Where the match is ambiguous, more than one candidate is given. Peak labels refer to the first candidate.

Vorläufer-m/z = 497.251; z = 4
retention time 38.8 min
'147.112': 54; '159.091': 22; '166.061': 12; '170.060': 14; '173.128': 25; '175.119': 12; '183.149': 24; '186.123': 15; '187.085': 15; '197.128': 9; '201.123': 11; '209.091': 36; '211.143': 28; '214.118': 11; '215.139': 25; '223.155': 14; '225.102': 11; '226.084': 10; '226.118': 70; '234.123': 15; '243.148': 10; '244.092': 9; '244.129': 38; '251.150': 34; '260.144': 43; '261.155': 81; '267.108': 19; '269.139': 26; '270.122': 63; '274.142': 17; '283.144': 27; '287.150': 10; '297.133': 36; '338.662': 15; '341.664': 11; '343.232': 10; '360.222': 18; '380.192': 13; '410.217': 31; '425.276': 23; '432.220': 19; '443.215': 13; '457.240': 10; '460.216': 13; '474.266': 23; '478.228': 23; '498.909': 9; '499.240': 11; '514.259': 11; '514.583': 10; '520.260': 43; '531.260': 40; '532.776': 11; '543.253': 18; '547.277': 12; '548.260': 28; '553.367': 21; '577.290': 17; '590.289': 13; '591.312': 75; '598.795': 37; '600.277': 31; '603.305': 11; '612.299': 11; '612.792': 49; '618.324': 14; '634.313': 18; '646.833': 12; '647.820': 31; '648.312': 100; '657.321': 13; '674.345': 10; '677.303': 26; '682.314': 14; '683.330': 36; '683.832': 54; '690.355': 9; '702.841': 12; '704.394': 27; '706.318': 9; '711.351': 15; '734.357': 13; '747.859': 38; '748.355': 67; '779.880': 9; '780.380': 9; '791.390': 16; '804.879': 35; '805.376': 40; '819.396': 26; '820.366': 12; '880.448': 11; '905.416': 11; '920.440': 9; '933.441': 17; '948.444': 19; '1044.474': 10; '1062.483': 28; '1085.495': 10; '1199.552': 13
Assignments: {"147.11": "y1+", "159.09": "immonium W", "186.12": "int(NV-CO)", "214.12": "int(NV)", "223.16": "int(LH-CO)", "244.09": "int(EN)", "244.13": "y2-NH3+", "251.15": "int(LH)", "261.16": "y2+", "267.11": "int(HE)", "274.14": "b4-H2O++", "283.14": "b4++", "287.15": "a2+", "297.13": "b2-H2O+", "338.66": "b5-H2O++", "360.22": "y3+", "380.19": "int(LHE)", "410.22": "b3-H2O+", "457.24": "y4-NH3+", "474.27": "y4+", "514.26": "int(EIDR)", "520.26": "y13+++", "531.26": "b8-NH3++", "532.78": "y9++", "547.28": "b4-H2O+", "548.26": "b4-NH3+", "590.29": "y10++", "603.31": "y5+", "612.30": "b9-H2O++", "612.79": "b9-NH3++", "646.83": "y11++", "647.82": "b10-H2O++", "648.31": "b10-NH3++", "657.32": "y6-NH3+", "674.35": "y6+", "677.30": "b5-NH3+", "683.33": "b11-H2O++", "683.83": "b11-NH3++", "702.84": "y12-NH3++", "711.35": "y12++", "747.86": "b12-H2O++", "748.36": "b12-NH3++", "779.88": "y13++", "780.38": "y13++ iso1", "804.88": "b13-H2O++", "805.38": "b13-NH3++", "905.42": "b7-NH3+", "920.44": "b15++"}
Top hit: QWLHEIDRYAAENVNK
Est. probability: 99%
Elemental formula: C88H132N26O27
Bond coverage: 11 of 15
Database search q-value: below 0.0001
Protein: Uncharacterized protein (PTTT1_LOCUS22837, A0A8J9S6A1)
Residues: 56-71
Measured neutral mass: 1984.975 Da
Residues whose order the peaks leave open: Q1-L3, R8-A10

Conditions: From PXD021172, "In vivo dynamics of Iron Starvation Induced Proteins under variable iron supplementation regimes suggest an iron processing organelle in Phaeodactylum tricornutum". In terms of species, the sample is from Phaeodactylum tricornutum. The study follows the in vivo localisation of fluorescently tagged iron starvation induced proteins in the diatom Phaeodactylum tricornutum under different iron sources and iron status. A global proteomic analysis compared iron-deficient cells with iron-deficient cells exposed to the siderophore-analogue gallium-desferrichrome (Ga(III)-DFCH) to identify cellular responses to siderophores. Conditions of this sample: material: cells. Digestion: trypsin. Instrument: Q Exactive Plus.